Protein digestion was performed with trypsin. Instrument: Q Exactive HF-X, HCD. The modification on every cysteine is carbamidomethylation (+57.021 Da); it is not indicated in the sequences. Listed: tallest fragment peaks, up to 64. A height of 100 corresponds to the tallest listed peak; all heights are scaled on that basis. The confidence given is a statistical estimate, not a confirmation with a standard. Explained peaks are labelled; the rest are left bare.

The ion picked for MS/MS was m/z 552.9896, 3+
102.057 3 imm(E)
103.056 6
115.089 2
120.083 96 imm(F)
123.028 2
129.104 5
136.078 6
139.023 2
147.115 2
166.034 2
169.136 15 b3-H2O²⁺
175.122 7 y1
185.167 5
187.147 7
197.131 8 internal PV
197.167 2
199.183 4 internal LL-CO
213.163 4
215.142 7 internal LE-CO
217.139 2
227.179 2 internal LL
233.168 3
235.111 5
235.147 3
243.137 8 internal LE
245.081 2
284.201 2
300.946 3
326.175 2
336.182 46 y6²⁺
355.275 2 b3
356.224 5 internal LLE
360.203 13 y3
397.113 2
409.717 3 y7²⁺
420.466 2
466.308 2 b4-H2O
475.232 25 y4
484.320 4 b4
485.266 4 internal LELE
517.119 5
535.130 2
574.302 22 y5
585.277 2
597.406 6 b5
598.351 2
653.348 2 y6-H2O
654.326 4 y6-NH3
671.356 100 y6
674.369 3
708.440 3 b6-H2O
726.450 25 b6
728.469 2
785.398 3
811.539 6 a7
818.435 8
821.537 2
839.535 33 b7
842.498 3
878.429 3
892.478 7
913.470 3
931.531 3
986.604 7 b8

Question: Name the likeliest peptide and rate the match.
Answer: KLLELELFPVDNAR
Est. probability: 0.99